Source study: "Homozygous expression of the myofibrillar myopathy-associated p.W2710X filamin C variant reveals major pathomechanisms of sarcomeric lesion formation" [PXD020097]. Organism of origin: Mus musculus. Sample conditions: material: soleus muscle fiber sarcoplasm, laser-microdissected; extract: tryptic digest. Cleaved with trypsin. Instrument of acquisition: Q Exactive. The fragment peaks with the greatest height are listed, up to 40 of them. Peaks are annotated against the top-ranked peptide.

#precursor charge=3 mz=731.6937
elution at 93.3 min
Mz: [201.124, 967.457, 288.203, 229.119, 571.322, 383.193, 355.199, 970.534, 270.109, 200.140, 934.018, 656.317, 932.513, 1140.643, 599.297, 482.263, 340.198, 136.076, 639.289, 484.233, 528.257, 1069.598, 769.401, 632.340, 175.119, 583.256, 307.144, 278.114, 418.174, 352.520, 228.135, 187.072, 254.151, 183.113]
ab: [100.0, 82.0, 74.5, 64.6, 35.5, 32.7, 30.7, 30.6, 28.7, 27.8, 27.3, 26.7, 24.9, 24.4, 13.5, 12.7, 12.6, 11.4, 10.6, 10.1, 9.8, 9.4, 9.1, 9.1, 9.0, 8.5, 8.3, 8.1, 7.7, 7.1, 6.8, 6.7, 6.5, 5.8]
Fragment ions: [(307.14, "y2 +C[Carbamidomethyl]K"), (583.26, "y4 +FE"), (967.46, "y8"), (484.23, "y8^2"), (228.14, "b2 +[Carbamidomethyl]-AV"), (528.26, "b4 +NW"), (599.30, "b5 +A"), (656.32, "b6 +G"), (769.40, "b7 +I"), (418.17, "y3-18"), (639.29, "b6-17"), (200.14, "a2")]
Potential peptides:
1) [Carbamidomethyl]-AVNWAGIGELSAPSSLFEC[Carbamidomethyl]K, 0.35
Measured neutral mass: 2192.059 Da